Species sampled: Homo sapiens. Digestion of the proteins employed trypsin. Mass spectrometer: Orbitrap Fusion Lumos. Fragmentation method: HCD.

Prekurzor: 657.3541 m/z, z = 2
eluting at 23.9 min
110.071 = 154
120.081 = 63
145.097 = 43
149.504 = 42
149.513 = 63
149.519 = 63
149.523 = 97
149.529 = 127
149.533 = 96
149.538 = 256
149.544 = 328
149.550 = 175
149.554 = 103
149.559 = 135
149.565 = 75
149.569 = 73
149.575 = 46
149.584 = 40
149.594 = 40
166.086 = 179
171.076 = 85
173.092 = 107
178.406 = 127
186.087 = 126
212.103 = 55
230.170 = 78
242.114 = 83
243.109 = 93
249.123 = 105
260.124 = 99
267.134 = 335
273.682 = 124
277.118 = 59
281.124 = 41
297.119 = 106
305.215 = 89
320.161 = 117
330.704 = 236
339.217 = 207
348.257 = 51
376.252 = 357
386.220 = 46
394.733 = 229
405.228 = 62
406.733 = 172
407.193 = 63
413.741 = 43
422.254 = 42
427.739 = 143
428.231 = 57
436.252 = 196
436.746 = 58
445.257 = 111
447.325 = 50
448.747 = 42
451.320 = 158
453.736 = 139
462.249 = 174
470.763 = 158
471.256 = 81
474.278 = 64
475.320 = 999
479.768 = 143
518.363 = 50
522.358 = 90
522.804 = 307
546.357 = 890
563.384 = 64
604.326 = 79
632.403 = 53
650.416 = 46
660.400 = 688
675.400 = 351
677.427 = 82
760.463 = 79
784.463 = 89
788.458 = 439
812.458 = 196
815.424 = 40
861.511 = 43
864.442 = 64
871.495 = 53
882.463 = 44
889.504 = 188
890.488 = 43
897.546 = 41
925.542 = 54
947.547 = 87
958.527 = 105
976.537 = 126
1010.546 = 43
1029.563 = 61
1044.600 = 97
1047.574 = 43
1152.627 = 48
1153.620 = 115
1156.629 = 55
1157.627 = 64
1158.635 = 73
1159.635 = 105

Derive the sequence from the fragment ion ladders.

With m/z 657.3541 and charge 2+, the precursor has a neutral mass of 1312.694 Da.

The b series is read from the N-terminus and starts from a proton (1.007):
b1 376.252: +375.245 = A with the terminal +304.21
b2 475.320: +99.068 = V
b3 546.357: +71.037 = A
b4 660.400: +114.043 = N
b5 788.458: +128.058 = Q
b6 889.504: +101.046 = T
b7 976.537: +87.033 = S
b8 1047.574: +71.037 = A
MH+ less water exceeds the last b ion by 248.12, corresponding to a gap consistent with F + T

Together the steps give [TMTpro]-AVANQTSA{248.12}, with each open stretch written as its mass.

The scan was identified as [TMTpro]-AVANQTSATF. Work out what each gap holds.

248.12 Da is TF, whose residues add up to 248.116.
The peptide's calculated mass is 1312.695 Da.

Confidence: 0.99
Labelled peaks: y1 (166.086), y2 (267.134), b1 (376.252), b2 (475.320), b3 (546.357), b4 (660.400), b5 (788.458), b6 (889.504), b7 (976.537), b8 (1047.574), y2-H2O (249.123), y3-H2O (320.161), y4-H2O (407.193), b6-H2O (871.495), b7-H2O (958.527), b8-H2O (1029.563), a1 (348.257), a2 (447.325), a3 (518.363), a4 (632.403), a5 (760.463), a6 (861.511), internal TSA-H2O (242.114), internal TSA (260.124), F immonium (120.081), tag ion (305.215)